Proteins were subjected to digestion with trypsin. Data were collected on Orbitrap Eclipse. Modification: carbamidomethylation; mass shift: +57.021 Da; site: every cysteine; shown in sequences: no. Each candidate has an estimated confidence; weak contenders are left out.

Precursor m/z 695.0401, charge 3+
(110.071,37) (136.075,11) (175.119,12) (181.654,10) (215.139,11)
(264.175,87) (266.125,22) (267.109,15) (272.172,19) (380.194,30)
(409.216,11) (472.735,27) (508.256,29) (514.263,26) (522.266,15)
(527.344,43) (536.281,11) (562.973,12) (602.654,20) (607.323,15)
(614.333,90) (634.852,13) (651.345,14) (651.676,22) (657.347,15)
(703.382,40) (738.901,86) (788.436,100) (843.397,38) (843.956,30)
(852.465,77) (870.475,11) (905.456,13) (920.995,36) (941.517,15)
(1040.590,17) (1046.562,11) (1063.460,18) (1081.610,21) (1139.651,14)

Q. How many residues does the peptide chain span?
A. It has 18 residues.

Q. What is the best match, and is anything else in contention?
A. IEHQVAHEVVAEVDVRPR 0.99

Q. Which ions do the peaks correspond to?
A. 110.071 -> imm(H) | 175.119 -> y(1)+ | 215.139 -> a(2)+ | 264.175 -> y(4)++ | 266.125 -> HQ internal | 267.109 -> EH internal | 272.172 -> y(2)+ | 380.194 -> b(3)+ | 472.735 -> b(8)++ | 508.256 -> b(4)+ | 522.266 -> b(9)++ | 527.344 -> y(4)+ | 607.323 -> b(5)+ | 614.333 -> y(16)+++ | 634.852 -> y(11)++ | 657.347 -> y(17)+++ | 703.382 -> y(12)++ | 738.901 -> y(13)++ | 788.436 -> y(14)++ | 843.956 -> y(15)-NH3++ | 852.465 -> y(15)++ | 870.475 -> y(7)+ | 920.995 -> y(16)++ | 941.517 -> y(8)+ | 1040.590 -> y(9)+ | 1139.651 -> y(10)+